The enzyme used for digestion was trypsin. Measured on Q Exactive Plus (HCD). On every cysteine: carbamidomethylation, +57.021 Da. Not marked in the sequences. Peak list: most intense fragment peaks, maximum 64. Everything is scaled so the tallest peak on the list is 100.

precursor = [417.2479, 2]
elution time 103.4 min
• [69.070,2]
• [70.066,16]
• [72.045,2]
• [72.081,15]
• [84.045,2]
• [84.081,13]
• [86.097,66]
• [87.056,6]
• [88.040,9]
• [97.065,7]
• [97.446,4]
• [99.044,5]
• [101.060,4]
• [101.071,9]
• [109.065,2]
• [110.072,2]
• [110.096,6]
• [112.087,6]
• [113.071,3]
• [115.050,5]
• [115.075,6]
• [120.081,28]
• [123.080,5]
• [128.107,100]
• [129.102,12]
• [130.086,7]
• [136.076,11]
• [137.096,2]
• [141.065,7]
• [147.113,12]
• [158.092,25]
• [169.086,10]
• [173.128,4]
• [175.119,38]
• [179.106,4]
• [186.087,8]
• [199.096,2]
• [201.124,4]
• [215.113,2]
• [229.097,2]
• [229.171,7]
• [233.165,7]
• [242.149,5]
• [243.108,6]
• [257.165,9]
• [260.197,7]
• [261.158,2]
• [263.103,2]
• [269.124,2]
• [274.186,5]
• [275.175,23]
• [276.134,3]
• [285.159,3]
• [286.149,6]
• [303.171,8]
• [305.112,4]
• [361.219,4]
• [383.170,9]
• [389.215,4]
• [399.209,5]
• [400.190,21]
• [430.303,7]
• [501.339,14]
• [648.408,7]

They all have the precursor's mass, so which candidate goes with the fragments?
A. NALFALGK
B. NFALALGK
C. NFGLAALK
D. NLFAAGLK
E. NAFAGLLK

Which one? E, NAFAGLLK.

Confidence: almost certain
Ion assignments: imm K-17 84.08 | imm L/I 86.10 | a1 87.06 | imm F 120.08 | y1-18 129.10 | y1-17 130.09 | y1 147.11 | a2 158.09 | b2 186.09 | internal AGL 242.15 | y2 260.20 | internal FAG 276.13 | y4 430.30 | y5 501.34 | y6 648.41